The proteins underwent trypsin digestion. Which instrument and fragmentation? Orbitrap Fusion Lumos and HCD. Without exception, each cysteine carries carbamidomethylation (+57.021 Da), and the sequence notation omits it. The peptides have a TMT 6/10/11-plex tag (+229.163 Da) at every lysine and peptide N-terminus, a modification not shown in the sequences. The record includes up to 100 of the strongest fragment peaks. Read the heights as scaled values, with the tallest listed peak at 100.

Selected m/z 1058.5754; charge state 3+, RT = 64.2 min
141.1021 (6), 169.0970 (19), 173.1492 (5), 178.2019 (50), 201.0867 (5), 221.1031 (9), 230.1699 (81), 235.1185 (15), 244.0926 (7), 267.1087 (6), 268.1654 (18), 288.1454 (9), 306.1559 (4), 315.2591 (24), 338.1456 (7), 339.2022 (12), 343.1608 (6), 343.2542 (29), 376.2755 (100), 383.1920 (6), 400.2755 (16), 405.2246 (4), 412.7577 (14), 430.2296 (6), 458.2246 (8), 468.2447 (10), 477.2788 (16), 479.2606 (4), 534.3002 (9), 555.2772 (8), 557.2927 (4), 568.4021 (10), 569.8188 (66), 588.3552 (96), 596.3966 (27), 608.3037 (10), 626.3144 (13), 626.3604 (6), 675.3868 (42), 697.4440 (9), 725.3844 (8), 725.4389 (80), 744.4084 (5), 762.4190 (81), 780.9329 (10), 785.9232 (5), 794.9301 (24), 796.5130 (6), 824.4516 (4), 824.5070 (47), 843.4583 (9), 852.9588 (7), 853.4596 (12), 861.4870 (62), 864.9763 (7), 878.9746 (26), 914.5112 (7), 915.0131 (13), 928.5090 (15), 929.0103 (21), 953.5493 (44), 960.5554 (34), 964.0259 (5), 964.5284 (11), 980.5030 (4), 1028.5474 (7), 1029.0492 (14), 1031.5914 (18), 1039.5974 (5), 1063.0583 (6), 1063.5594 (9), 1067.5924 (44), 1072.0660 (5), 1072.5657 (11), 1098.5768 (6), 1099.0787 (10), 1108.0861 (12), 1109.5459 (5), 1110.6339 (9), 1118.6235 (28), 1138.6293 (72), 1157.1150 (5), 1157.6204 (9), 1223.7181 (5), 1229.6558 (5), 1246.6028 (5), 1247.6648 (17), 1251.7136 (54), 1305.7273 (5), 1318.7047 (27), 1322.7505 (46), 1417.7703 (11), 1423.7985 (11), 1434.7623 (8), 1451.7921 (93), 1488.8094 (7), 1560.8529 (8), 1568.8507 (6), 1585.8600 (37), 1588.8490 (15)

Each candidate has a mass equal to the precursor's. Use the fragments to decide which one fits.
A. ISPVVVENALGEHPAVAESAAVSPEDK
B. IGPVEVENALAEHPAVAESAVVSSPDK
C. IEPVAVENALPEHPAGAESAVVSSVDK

B.

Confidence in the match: secure
Peaks accounted for: 376.2755 = y1; 588.3552 = y3; 675.3868 = y4; 762.4190 = y5; 861.4870 = y6; 960.5554 = y7; 1031.5914 = y8; 1118.6235 = y9; 1247.6648 = y10; 1318.7047 = y11; 1417.7703 = y12; 1488.8094 = y13; 1585.8600 = y14; 343.2542 = b1; 400.2755 = b2; 596.3966 = b4; 725.4389 = b5; 824.5070 = b6; 953.5493 = b7; 1067.5924 = b8; 1138.6293 = b9; 1251.7136 = b10; 1322.7505 = b11; 1451.7921 = b12; 1588.8490 = b13; 794.9301 = b13^2; 843.4583 = b14^2; 878.9746 = b15^2; 928.5090 = b16^2; 964.0259 = b17^2; 1028.5474 = b18^2; 1072.0660 = b19^2; 1157.1150 = b21^2; 744.4084 = y5-H2O; 1229.6558 = y10-H2O; 852.9588 = y15-H2O^2; 1305.7273 = b11-NH3; 1434.7623 = b12-NH3; 785.9232 = b13-H2O^2; 1063.0583 = b19-H2O^2; 1063.5594 = b19-NH3^2; 1098.5768 = b20-H2O^2; 1099.0787 = b20-NH3^2; 315.2591 = a1; 568.4021 = a4; 697.4440 = a5; 796.5130 = a6; 1039.5974 = a8; 1110.6339 = a9; 1223.7181 = a10; 1423.7985 = a12; 1560.8529 = a13; 141.1021 = internal PA-CO; 169.0970 = internal PA; 201.0867 = internal AE; 235.1185 = internal HP; 244.0926 = internal EN; 267.1087 = internal EH; 268.1654 = internal PAV; 306.1559 = internal HPA; 338.1456 = internal AEH; 339.2022 = internal PAVA; 343.1608 = internal VEN; 383.1920 = internal GPVE; 405.2246 = internal HPAV; 468.2447 = internal PAVAE; 555.2772 = internal PAVAES; 230.1699 = tag ion; 853.4596 = y15-H2O^2 M+1; 929.0103 = b16^2 M+1; 964.5284 = b17^2 M+1; 1029.0492 = b18^2 M+1; 1072.5657 = b19^2 M+1; 1157.6204 = b21^2 M+1